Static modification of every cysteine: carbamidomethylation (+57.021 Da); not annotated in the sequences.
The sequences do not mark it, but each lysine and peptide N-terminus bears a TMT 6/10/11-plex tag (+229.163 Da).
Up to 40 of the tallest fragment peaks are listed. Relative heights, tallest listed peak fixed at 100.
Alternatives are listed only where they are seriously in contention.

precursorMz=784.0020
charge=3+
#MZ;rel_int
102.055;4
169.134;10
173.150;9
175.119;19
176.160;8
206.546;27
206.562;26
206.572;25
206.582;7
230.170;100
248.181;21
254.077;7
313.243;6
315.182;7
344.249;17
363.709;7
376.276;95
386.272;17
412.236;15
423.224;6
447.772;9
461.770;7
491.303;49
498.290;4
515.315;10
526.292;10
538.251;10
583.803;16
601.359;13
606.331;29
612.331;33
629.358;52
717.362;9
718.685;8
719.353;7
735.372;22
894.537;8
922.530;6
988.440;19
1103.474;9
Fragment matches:
376.276 y1
491.303 y2
606.331 y3
735.372 y4
386.272 b1
515.315 b2
629.358 b3
315.182 b3²⁺
363.709 b4²⁺
412.236 b5²⁺
922.530 b6
461.770 b6²⁺
526.292 b7²⁺
583.803 b8²⁺
717.362 y4-H2O
498.290 b2-NH3
612.331 b3-NH3
601.359 a3
894.537 a6
423.224 internal PPVE
538.251 internal PPVED
102.055 imm E
230.170 cleaved tag
Putative peptide: RENPPVEDS[Phospho]S[Phospho]DEDDK (confidence 0.99)
Modified residues: phosphorylation on S9 and phosphorylation on S10
Theoretical neutral mass: 2348.9816 Da
Species: Homo sapiens
Neutral mass: 2348.984 Da
Order taken from the database: S9-D11

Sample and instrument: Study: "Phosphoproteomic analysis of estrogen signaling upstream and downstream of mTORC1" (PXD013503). The analysed material came from Homo sapiens. Measurements were performed with Q Exactive as the instrument.